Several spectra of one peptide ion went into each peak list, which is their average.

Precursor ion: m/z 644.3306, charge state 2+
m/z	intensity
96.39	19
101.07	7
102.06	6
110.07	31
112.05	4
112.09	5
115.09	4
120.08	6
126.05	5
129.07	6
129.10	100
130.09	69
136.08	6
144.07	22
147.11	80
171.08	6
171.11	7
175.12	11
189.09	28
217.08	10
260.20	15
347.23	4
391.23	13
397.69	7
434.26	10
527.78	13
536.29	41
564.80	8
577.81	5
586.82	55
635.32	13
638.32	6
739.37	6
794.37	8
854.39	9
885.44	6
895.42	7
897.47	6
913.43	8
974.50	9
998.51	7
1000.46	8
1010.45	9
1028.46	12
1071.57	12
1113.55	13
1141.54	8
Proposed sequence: DTPPRSAESSLK, 99%
Modified residues: none
Elemental formula: C53H90N16O21
Intensity explained: 72%
Cleavages seen: 7 of 11
Protein's organism: Escherichia coli
Residues the ladder does not order: P4-E8
Labelled peaks: 102.06 E immonium; 112.09 R-NH3 immonium; 129.10 y1-H2O; 130.09 y1-NH3; 147.11 y1; 189.09 a2; 217.08 b2; 260.20 y2; 347.23 y3; 434.26 y4; 527.78 y10-NH3++; 536.29 y10++; 577.81 y11-H2O++; 586.82 y11++; 635.32 p-H2O++; 638.32 int(PPRSAE); 854.39 b8; 974.50 y9; 1000.46 a10; 1010.45 b10-H2O; 1028.46 b10; 1071.57 y10; 1113.55 a11; 1141.54 b11

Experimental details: Sample: Escherichia coli. The peptide ions were fragmented by HCD.